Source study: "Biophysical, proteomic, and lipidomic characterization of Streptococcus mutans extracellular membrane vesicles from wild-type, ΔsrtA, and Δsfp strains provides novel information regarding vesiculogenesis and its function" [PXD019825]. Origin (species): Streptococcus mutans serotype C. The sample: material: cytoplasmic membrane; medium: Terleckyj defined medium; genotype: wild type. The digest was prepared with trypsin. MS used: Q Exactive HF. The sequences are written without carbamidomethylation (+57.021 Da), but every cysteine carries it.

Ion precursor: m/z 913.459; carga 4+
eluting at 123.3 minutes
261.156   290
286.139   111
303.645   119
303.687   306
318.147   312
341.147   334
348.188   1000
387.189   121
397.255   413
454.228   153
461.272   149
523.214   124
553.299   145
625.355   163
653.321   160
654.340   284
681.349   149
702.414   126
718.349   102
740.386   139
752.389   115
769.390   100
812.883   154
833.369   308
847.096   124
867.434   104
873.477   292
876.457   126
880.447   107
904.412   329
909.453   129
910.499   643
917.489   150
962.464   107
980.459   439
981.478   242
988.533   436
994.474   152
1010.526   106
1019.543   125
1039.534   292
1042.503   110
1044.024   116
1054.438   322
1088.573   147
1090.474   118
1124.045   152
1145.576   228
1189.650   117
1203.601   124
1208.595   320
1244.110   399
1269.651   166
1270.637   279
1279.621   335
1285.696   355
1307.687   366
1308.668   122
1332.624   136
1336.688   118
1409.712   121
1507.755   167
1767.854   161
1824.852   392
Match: AM(+15.99)VETGIDFLAAGIGNIHGPYPANWEGLDLDHLK
Estimated probability: 0.90
Close rivals: n/a
Calculated mass: 3649.7875 Da
Intensity explained: 37%
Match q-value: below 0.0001
Protein: Fructose-bisphosphate aldolase (fba, Q9ZES7)
Stretches of unproven order: A1-V3, E4-I7, F9-L10, G13-I17, P20-Y21, P22-W25, G27-L28, L30-D31, H32-K34
Explained peaks: int. GID at 286.139 | b3 at 318.147 | y3 at 397.255 | y5 at 625.355 | b7-CH4SO at 654.340 | b7 at 718.349 | y6 at 740.386 | b8 at 833.369 | y8 at 910.499 | y17(2+) at 981.478 | y9 at 1039.534 | y22(2+) at 1208.595 | y23(2+) at 1244.110 | y24-H2O(2+) at 1270.637 | y24(2+) at 1279.621 | y26(2+) at 1409.712 | y13 at 1507.755 | y15 at 1767.854 | y16 at 1824.852